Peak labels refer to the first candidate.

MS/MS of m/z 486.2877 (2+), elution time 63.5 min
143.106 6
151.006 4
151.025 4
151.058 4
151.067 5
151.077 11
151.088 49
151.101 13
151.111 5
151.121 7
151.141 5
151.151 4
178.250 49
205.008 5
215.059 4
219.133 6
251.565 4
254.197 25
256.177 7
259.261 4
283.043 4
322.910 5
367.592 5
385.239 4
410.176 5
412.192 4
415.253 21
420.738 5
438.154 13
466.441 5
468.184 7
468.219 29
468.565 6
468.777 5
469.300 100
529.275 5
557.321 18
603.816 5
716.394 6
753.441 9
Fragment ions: {"219.133": "y2", "415.253": "y4", "716.394": "y7", "256.177": "b2", "557.321": "b5", "753.441": "b7", "420.738": "b8++"}
Best hit: VRPGFPVSL
Confidence: 98%
Modified residues: none | Chemical formula: C46H74N12O11 | Calculated mass: 970.5600 Da | Share of listed intensity explained: 15% | Backbone bonds with an ion: 4 of 8 | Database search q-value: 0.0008 | Protein: Ankyrin repeat domain-containing protein 17 (ANKRD17, O75179) | Residues: 1873-1881 | Protein's organism: Homo sapiens

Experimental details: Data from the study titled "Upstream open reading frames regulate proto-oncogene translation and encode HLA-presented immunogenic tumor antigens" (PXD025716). Sample: Homo sapiens. Sample details: material: CD34-enriched hematopoietic progenitor cells from mobilized blood; clinical group: benign (no hematological malignancy); extract: HLA class I peptides (W6/32 immunoaffinity); method: nano-LC-MS/MS, Orbitrap Fusion Lumos, CID, positive. Peptides analyzed as is, no protease digest. Which fragmentation method? CID.